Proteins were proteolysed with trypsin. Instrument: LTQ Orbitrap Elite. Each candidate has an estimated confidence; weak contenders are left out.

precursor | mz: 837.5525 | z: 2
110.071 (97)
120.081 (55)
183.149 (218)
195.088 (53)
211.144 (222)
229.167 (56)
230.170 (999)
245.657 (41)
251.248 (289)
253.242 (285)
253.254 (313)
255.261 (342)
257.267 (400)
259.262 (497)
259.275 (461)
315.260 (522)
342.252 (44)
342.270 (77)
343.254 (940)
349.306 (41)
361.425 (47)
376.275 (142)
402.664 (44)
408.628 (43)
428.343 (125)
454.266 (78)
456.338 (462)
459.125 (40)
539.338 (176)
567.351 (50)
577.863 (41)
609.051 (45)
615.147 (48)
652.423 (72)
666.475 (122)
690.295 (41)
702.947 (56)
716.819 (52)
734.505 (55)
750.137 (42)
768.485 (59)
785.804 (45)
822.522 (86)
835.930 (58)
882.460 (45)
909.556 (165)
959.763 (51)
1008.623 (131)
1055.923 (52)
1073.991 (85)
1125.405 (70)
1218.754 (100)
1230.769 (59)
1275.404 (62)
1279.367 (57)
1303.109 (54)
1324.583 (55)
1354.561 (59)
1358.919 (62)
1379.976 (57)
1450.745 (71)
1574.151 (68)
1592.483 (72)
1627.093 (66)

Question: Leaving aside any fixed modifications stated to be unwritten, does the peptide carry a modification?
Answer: Reportable modification: yes; a TMT 6/10/11-plex tag on the N-terminus and a TMT 6/10/11-plex tag on K11.

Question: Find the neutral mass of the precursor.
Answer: 1673.090 Da [(m/z − 1.00728) × 2].

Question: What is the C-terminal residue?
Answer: Lysine, symbol K.

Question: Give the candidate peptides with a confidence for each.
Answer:
1) (+229.16)-LIPIVSGLLYK(+229.16): 0.99

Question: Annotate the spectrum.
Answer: 230.17 tag ion; 343.25 b1; 315.26 a1; 456.34 b2; 539.34 y2; 909.56 y6; 376.28 y1; 1008.62 y7; 428.34 a2; 666.48 b4; 1218.75 y9; 822.52 y5; 454.27 internal-PIVSG; 652.42 y3; 567.35 internal-PIVSGL

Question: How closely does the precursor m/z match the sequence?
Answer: With a calculated m/z of 837.5521, the error comes to +0.4 ppm.

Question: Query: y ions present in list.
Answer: y1, y2, y3, y5, y6, y7 and y9.

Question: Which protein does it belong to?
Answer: Peroxisomal biogenesis factor 3 (MGAL_10B016924, A0A8B6DPY0), residues 314 to 324.